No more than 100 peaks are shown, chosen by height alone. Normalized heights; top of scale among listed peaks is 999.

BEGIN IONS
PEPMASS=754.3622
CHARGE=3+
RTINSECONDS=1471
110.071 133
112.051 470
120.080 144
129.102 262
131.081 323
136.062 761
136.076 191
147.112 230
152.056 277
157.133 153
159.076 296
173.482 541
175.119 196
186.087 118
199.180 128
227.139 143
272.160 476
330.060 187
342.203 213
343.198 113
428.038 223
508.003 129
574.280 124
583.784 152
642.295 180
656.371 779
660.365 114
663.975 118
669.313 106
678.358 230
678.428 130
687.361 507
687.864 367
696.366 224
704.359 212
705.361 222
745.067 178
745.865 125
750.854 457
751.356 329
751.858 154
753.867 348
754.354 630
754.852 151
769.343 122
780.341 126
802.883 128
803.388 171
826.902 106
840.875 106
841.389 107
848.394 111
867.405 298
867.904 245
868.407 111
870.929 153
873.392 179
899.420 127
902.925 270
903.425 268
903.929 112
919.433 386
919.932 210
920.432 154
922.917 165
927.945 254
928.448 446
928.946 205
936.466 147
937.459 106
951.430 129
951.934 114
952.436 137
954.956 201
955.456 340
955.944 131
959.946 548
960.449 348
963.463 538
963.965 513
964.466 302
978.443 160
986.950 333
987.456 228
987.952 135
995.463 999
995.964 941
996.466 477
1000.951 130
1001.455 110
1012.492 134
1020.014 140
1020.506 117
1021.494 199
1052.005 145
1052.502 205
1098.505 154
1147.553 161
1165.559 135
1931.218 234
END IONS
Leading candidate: SAIANAENNHNM[Oxidation]NADRLYVK (confidence 90%)
Modifications: oxidation on M12; Theoretical neutral mass: 2260.0655 Da; Species: Alicyclobacillus acidoterrestris; Residues whose order the peaks leave open: S1-A2, N9-D15, R16-V19
Interpreted peaks:
* 110.071 = immonium H
* 129.102 = y1-H2O
* 131.081 = a2
* 136.076 = immonium Y
* 147.112 = y1
* 159.076 = b2
* 272.160 = b3
* 343.198 = b4
* 663.975 = y17^3+
* 678.428 = y5
* 745.865 = y12^2+
* 802.883 = y13^2+
* 803.388 = y13^2+ M+1
* 867.405 = y14^2+
* 867.904 = y14^2+ M+1
* 868.407 = y14^2+ M+2
* 870.929 = y15-CH4SO^2+
* 902.925 = y15^2+
* 903.425 = y15^2+ M+1
* 903.929 = y15^2+ M+2
* 927.945 = y16-CH4SO^2+
* 928.448 = y16-CH4SO^2+ M+1
* 928.946 = y16-CH4SO^2+ M+2
* 951.430 = y16-NH3^2+
* 951.934 = y16-NH3^2+ M+1
* 952.436 = y16-NH3^2+ M+2
* 959.946 = y16^2+
* 960.449 = y16^2+ M+1
* 963.463 = y17-CH4SO^2+
* 963.965 = y17-CH4SO^2+ M+1
* 964.466 = y17-CH4SO^2+ M+2
* 986.950 = y17-NH3^2+
* 987.456 = y17-NH3^2+ M+1
* 987.952 = y17-NH3^2+ M+2
* 995.463 = y17^2+
* 995.964 = y17^2+ M+1
* 996.466 = y17^2+ M+2
* 1052.005 = y18^2+
* 1052.502 = y18^2+ M+1

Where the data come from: The sample was obtained from Alicyclobacillus acidoterrestris. The sample: material: cells; medium: AAM medium. The peptides come from proteins digested with trypsin. Fragmentation by HCD; spectra measured on Q Exactive HF.